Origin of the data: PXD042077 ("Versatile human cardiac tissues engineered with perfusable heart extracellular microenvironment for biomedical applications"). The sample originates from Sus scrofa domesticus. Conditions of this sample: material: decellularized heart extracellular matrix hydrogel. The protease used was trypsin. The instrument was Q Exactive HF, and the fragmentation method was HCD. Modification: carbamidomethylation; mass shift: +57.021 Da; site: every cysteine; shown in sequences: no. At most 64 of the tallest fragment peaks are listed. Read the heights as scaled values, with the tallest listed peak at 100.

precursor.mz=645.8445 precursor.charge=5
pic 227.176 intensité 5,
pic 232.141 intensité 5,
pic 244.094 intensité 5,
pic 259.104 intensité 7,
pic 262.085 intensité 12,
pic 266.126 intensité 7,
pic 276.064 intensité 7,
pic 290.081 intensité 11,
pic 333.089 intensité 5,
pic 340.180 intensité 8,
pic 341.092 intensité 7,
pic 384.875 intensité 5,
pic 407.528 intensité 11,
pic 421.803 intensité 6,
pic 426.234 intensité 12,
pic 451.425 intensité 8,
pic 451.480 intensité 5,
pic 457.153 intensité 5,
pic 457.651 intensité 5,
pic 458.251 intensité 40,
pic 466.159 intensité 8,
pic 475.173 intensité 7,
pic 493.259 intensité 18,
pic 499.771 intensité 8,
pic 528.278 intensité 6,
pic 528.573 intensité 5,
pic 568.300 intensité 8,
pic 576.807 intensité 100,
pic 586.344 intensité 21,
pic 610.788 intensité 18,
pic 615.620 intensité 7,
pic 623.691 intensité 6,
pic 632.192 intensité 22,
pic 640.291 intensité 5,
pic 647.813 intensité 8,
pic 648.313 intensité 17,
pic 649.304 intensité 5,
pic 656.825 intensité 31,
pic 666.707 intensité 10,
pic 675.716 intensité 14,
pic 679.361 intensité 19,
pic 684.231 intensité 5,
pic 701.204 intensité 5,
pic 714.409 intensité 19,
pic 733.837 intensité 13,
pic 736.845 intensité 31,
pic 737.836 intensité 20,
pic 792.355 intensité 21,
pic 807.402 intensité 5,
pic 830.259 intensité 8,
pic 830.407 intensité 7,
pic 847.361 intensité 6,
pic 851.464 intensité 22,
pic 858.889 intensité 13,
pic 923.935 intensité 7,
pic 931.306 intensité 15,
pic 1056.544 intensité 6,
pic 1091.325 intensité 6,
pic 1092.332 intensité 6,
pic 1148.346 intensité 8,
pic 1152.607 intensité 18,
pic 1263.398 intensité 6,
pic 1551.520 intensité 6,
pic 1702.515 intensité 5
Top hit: CECEHNTCGDSCDQCCPGFHQKPWR
Probability: 0.99
Mass error: +0.8 ppm
Share of listed intensity explained: 68%
Bonds covered: 16 of 24
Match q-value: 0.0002
Observed mass: 3224.186 Da
Order not shown by the fragments: C1-E2, C3-N6, C12-Q14, P23-R25
Fragment assignments: 576.807 is y9^2+; 458.251 is y3; 656.825 is y10^2+; 736.845 is y11^2+; 632.192 is b10^2+; 851.464 is y6; 792.355 is y12-NH3^2+; 586.344 is y4; 714.409 is y5; 1152.607 is y9; 648.313 is y10-NH3^2+; 931.306 is b7; 675.716 is b11^2+; 426.234 is y6^2+; 262.085 is a2; 290.081 is b2; 666.707 is b11-H2O^2+; 1148.346 is b9; 568.300 is y9-NH3^2+; 466.159 is b7^2+; 499.771 is y7^2+; 830.259 is b6; 276.064 is int(CD); 266.126 is int(HQ); 1263.398 is b10; 528.278 is y8^2+; 1092.332 is b8 iso1; 623.691 is b10-NH3^2+; 1091.325 is b8; 457.651 is b7-NH3^2+; 244.094 is int(DQ); 457.153 is b7-H2O^2+; 333.089 is int(CGD); 384.875 is y9^3+